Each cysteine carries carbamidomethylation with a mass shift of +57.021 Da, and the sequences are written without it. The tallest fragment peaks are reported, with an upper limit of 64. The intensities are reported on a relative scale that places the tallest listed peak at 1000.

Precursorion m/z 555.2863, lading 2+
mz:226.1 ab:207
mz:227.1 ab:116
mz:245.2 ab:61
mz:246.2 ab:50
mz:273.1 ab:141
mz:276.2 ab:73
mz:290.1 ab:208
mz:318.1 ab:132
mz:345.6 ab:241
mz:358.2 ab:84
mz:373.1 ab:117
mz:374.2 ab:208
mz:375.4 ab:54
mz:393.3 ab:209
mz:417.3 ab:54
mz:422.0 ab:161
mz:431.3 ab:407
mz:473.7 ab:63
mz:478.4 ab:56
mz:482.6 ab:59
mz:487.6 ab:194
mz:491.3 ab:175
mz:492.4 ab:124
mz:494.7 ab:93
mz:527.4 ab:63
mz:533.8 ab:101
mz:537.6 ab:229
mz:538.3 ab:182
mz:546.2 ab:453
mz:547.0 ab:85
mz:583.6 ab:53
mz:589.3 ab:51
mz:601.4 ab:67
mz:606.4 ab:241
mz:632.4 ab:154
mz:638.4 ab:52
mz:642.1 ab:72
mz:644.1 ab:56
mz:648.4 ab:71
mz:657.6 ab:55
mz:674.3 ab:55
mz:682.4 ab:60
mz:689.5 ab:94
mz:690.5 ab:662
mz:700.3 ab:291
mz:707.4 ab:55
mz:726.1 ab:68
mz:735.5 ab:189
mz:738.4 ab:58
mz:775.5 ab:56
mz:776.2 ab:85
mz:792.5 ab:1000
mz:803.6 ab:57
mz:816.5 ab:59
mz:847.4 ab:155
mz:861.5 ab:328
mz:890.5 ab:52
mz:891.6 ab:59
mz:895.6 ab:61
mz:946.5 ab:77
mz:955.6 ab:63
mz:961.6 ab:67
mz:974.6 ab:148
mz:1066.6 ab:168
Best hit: (+26)-QYGENVFVK (fair, 80%)
Precursor neutral mass: 1108.558 Da
Identified fragments:
y2 246.2
a2 290.1
b2 318.1
b3-NH3 358.2
y3 393.3
y8^2 478.4
prec-H2O^2 546.2
y5-NH3 589.3
b5-NH3 601.4
y5 606.4
b6-NH3 700.3
y6 735.5
y7-NH3 775.5
y7 792.5
b7-NH3 847.4
b8-NH3 946.5
y8 955.6

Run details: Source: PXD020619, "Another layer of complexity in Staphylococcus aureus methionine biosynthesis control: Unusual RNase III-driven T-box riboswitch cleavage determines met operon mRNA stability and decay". Organism of origin: Staphylococcus aureus subsp. aureus str. Newman. Peptides were produced with trypsin as the protease. The data were collected using CID fragmentation. Fragments were measured at unit resolution, so match them within 0.5 m/z.